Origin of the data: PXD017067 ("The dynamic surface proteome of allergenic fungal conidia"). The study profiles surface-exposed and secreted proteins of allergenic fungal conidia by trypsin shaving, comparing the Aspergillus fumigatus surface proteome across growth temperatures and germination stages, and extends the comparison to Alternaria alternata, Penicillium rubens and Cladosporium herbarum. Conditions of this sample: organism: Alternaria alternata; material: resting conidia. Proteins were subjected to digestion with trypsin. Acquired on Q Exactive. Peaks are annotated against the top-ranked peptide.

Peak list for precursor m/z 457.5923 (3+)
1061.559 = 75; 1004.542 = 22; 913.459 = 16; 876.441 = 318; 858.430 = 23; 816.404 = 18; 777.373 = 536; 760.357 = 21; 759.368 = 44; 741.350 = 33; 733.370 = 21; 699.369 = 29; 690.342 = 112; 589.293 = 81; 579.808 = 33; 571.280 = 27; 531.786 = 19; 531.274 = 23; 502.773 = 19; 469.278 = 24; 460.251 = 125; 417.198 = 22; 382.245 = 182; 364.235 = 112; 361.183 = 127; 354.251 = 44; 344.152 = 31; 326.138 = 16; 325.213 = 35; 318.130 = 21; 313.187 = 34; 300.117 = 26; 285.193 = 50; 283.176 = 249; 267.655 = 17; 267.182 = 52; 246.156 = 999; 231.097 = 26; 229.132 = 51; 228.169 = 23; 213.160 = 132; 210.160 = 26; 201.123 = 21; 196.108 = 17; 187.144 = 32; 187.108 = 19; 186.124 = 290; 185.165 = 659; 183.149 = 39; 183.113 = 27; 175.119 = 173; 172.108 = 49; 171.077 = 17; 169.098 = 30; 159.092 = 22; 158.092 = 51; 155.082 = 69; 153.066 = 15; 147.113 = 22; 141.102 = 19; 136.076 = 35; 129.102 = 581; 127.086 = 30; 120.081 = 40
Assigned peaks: {"175.119": "y1", "246.156": "y2", "361.183": "y3", "460.251": "y4", "589.293": "y5", "690.342": "y6", "777.373": "y7", "876.441": "y8", "1004.542": "y9", "502.773": "y9++", "1061.559": "y10", "579.808": "y11++", "213.160": "b2", "158.092": "y1-NH3", "229.132": "y2-NH3", "571.280": "y5-H2O", "759.368": "y7-H2O", "858.430": "y8-H2O", "185.165": "a2", "127.086": "internal PG-CO", "155.082": "internal PG", "169.098": "internal VS-H2O", "186.124": "internal GK", "187.108": "internal VS", "228.169": "internal KV", "231.097": "internal TE", "283.176": "internal PGK", "285.193": "internal GKV", "300.117": "internal STE-H2O", "318.130": "internal STE", "382.245": "internal VPGK", "417.198": "internal VSTE", "469.278": "internal PGKVS"}
Possible identities: {"IVPGKVSTEVDAR": "99%"}
Mass error: -1.1 ppm
Bonds covered: 11 of 12
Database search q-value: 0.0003
Measured neutral mass: 1369.755 Da
Stretches of unproven order: I1-V2